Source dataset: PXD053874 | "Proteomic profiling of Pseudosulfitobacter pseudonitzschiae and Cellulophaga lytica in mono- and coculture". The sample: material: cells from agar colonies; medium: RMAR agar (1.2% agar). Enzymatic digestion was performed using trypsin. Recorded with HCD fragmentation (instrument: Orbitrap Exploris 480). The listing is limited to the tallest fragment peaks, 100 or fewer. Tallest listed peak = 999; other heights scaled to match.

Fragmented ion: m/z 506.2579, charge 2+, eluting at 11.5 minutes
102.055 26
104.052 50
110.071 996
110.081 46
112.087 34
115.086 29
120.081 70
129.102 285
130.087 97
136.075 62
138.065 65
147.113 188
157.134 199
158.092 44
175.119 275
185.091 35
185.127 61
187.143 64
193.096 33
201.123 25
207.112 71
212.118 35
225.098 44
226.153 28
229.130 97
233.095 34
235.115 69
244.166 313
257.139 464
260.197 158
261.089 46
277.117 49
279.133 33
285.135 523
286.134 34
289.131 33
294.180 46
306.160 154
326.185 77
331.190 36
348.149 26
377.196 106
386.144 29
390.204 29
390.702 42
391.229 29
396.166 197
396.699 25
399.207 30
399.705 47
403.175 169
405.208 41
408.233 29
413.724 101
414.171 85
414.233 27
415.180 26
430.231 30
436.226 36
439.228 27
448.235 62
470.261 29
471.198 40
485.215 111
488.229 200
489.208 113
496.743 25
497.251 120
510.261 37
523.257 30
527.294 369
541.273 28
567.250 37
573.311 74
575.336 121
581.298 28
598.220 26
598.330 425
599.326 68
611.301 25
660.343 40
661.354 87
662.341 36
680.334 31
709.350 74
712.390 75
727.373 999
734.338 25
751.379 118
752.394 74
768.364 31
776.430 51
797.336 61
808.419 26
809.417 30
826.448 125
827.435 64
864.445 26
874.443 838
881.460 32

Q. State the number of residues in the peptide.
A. Residues: 9.

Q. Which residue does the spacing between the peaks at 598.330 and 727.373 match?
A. The spacing of 129.043 matches glutamate (E), whose residue mass is 129.043.

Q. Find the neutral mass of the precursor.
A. The m/z less the proton mass (1.00728), all multiplied by 2, is 1010.501 Da.

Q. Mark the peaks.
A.
m/z 175.119: y1 +R
m/z 527.294: y5
m/z 598.330: y6 +A
m/z 727.373: y7 +E
m/z 874.443: y8 +F
m/z 285.135: b2 +HF
m/z 485.215: b4 +EA
m/z 158.092: y1-NH3
m/z 229.130: y2-NH3
m/z 326.185: y3-NH3
m/z 207.112: y4-NH3²⁺
m/z 581.298: y6-NH3
m/z 396.166: b3-H2O
m/z 257.139: a2
m/z 497.251: precursor-H2O²⁺
m/z 185.091: internal PS
m/z 277.117: internal FE
m/z 102.055: imm(E)
m/z 110.071: imm(H)
m/z 112.087: imm(R-NH3)
m/z 120.081: imm(F)

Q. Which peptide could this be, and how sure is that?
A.
1) HFEAPSPAR (confident)